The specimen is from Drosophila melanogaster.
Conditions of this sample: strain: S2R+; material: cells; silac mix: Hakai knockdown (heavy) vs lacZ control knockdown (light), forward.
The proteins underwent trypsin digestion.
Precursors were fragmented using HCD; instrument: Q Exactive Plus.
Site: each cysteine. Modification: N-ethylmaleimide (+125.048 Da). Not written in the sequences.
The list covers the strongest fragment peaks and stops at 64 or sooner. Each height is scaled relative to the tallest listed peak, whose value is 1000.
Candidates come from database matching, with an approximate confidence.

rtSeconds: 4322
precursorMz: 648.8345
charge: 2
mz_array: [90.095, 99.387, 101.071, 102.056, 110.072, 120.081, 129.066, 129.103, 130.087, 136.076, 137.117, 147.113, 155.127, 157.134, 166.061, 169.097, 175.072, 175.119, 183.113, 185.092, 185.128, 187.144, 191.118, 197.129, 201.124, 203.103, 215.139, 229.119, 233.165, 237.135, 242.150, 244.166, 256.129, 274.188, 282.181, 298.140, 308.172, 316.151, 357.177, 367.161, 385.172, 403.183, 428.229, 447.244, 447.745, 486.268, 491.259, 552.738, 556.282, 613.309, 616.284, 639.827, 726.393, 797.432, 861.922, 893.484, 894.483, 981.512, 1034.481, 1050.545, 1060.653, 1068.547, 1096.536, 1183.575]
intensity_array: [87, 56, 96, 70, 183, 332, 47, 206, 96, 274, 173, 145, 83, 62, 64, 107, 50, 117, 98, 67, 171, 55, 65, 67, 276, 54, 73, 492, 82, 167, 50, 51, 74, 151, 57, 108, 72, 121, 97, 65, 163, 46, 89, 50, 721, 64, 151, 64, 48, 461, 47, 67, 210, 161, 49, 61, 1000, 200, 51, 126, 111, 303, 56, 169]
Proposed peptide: IDSSPALGQGWR(+10)
Assignment confidence: 99%
Modified residues: a heavy SILAC label on R12
Elemental formula: C50[13C]6H87N13[15N]4O18
Calculated mass: 1295.6498 Da
Error: +3.6 ppm
Precursor neutral mass: 1295.654 Da
Order not fixed by the main ion series: G10-W11
Ions assigned: 185.128 -> y1; 428.229 -> y3; 556.282 -> y4; 613.309 -> y5; 726.393 -> y6; 797.432 -> y7; 894.483 -> y8; 447.745 -> y8++; 981.512 -> y9; 491.259 -> y9++; 1068.547 -> y10; 1183.575 -> y11; 229.119 -> b2; 316.151 -> b3; 403.183 -> b4; 1050.545 -> y10-H2O; 298.140 -> b3-H2O; 385.172 -> b4-H2O; 201.124 -> a2; 639.827 -> parent-H2O++; 169.097 -> internal PA; 175.072 -> internal SS; 185.092 -> internal SP; 242.150 -> internal ALG; 256.129 -> internal SPA; 282.181 -> internal PAL; 101.071 -> imm. Q